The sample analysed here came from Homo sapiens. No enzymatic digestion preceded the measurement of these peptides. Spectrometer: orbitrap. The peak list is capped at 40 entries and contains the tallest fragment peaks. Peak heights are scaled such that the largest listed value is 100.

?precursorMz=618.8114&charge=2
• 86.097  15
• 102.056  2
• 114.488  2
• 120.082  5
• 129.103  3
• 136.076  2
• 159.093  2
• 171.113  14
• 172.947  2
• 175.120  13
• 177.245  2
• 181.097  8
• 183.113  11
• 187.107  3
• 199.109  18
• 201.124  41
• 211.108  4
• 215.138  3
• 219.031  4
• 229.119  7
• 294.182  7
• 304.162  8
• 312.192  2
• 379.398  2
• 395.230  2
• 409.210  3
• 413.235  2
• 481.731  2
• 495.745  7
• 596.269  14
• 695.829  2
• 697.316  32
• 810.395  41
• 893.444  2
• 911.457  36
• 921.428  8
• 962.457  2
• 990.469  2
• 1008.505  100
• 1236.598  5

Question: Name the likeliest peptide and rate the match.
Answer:
1. EVPTLTYEER 99%

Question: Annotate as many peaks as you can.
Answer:
1008.505  y8
810.395  y6
201.124  a2
911.457  y7
697.316  y5
199.109  int PT
86.097  imm L/I
596.269  y4
171.113  int PT-CO
175.120  y1
181.097  int PT-H2O
304.162  y2
495.745  y8-H2O^2+
294.182  int PTL-H2O
229.119  b2
211.108  b2-H2O
215.138  int TL
409.210  b4-H2O
893.444  y7-H2O
136.076  imm Y
312.192  int PTL
102.056  a1

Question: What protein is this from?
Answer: Leucine-zipper-like transcriptional regulator 1 (LZTR1, Q8N653), residues 346 to 355.

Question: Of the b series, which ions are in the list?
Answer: b2.

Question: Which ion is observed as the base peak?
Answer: The ion y8 gives the peak at m/z 1008.505; it corresponds to the last 8 residues (PTLTYEER), charge 1+.